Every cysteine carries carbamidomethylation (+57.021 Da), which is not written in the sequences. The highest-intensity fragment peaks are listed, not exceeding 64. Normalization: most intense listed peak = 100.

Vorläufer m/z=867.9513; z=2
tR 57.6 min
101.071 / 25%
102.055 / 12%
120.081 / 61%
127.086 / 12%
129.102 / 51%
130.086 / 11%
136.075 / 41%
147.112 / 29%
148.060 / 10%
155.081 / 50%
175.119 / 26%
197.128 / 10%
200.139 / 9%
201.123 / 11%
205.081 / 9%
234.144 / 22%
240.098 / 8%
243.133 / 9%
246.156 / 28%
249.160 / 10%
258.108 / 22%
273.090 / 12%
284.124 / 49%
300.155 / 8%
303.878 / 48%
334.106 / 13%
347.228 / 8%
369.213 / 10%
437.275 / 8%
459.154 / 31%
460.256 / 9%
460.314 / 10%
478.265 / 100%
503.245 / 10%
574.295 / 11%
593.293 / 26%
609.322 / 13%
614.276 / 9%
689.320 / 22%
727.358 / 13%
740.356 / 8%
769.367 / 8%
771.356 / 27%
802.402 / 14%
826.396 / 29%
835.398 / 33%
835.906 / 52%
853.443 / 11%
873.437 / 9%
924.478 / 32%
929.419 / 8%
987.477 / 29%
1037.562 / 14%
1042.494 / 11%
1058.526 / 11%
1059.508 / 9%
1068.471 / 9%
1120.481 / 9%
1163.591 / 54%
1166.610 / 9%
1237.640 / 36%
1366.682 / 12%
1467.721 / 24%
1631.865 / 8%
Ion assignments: 147.112 y1, 234.144 y2, 478.265 y4, 593.293 y5, 740.356 y6, 853.443 y7, 924.478 y8, 1037.562 y9, 1166.610 y10, 1237.640 y11, 1366.682 y12, 1467.721 y13, 155.081 b2, 369.213 b4, 129.102 y1-H2O, 130.086 y1-NH3, 460.256 y4-H2O, 127.086 a2, 102.055 immonium E, 120.081 immonium F
Best candidate: GPLTEAELALFDPFSK
ID confidence: secure
PTMs: none | Monoisotopic mass: 1733.8876 Da | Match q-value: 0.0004 | Protein match: Sorting nexin-15 (SNX15, Q9NRS6) | Position in protein: 205-220 | Species: Homo sapiens | Precursor neutral mass: 1733.888 Da | Order not fixed by the main ion series: G1-P2, P13-F14

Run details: The sample comes from Homo sapiens. Conditions of this sample: material: right atrium biopsy; clinical group: mitral valve regurgitation; fraction: 1. Cleaved with trypsin. Run on Q Exactive, fragmented with HCD.